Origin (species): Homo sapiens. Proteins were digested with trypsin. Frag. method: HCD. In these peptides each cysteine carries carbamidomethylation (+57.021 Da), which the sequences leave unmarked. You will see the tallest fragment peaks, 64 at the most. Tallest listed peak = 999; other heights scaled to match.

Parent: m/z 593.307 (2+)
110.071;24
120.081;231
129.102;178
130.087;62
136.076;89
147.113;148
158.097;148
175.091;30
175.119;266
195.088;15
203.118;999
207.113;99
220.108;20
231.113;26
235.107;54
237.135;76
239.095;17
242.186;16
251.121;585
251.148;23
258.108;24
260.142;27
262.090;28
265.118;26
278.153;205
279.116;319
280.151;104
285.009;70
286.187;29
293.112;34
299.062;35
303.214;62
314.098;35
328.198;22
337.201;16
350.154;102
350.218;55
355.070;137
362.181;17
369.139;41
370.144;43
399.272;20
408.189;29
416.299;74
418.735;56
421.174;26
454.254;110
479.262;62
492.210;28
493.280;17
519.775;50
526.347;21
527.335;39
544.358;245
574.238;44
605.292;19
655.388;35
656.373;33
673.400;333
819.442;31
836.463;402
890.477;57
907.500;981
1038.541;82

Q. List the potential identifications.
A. FMAYEQIKR - very strong

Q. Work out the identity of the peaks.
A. y1 at 175.119 | y2 at 303.214 | y3 at 416.299 | y4 at 544.358 | y5 at 673.400 | y5++ at 337.201 | y6 at 836.463 | y6++ at 418.735 | y7 at 907.500 | y7++ at 454.254 | y8 at 1038.541 | y8++ at 519.775 | b2 at 279.116 | b3 at 350.154 | y2-NH3 at 286.187 | y3-NH3 at 399.272 | y4-H2O at 526.347 | y4-NH3 at 527.335 | y5-H2O at 655.388 | y5-NH3 at 656.373 | y5-H2O++ at 328.198 | y6-NH3 at 819.442 | y7-NH3 at 890.477 | a2 at 251.121 | internal AY-CO at 207.113 | internal AY at 235.107 | internal IK at 242.186 | internal EQ at 258.108 | internal YE-CO at 265.118 | internal YE at 293.112 | internal YEQ at 421.174 | internal AYEQ at 492.210 | Imm-F at 120.081 | Imm-Y at 136.076

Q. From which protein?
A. Mitochondrial adenyl nucleotide antiporter SLC25A25 (SLC25A25, Q6KCM7), residues 261 to 269 (other genes whose proteins hold it: 1).